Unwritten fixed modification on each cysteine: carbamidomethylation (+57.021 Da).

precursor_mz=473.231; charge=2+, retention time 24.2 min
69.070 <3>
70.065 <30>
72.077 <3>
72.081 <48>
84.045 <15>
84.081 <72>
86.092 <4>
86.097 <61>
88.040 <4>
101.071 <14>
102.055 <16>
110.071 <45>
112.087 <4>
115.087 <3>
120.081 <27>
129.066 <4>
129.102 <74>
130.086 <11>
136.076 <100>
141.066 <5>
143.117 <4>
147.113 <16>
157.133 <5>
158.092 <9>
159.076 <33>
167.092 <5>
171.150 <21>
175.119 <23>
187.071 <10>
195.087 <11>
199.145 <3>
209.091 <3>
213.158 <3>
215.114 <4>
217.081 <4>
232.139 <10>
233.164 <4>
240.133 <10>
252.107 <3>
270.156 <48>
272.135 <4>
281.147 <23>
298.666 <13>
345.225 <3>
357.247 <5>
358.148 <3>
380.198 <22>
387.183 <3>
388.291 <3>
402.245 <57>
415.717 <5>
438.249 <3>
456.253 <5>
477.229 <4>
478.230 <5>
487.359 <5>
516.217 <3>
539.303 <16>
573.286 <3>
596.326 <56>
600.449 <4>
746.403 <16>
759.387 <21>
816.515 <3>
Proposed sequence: DAYGHGIGR
P(correct): 99%
Mods: none | Backbone bonds with an ion: 8 of 8 | From protein: Failed axon connections-like protein (MEDL_21561, A0A8S3RD17) | Precursor neutral mass: 944.447 Da
Annotated peaks:
| m/z | ion |
|---|---|
| 175.119 | y1 |
| 232.139 | y2 |
| 345.225 | y3 |
| 402.245 | y4 |
| 539.303 | y5 |
| 270.156 | y5++ |
| 596.326 | y6 |
| 298.666 | y6++ |
| 759.387 | y7 |
| 380.198 | y7++ |
| 415.717 | y8++ |
| 187.071 | b2 |
| 158.092 | y1-NH3 |
| 215.114 | y2-NH3 |
| 88.040 | a1 |
| 159.076 | a2 |
| 167.092 | int GH-CO |
| 195.087 | int GH |
| 252.107 | int GHG |
| 358.148 | int YGH |
| 86.097 | Imm-L/I |
| 110.071 | Imm-H |
| 112.087 | Imm-R-NH3 |
| 136.076 | Imm-Y |

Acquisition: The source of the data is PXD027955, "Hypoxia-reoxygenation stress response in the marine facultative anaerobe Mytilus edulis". The biological source of the sample is Mytilus edulis. Conditions of this sample: material: digestive gland mitochondria; extract: phosphoprotein enrichment; treatment: normoxic control. Peptides were produced with trypsin as the protease. Instrument for these spectra: Q Exactive.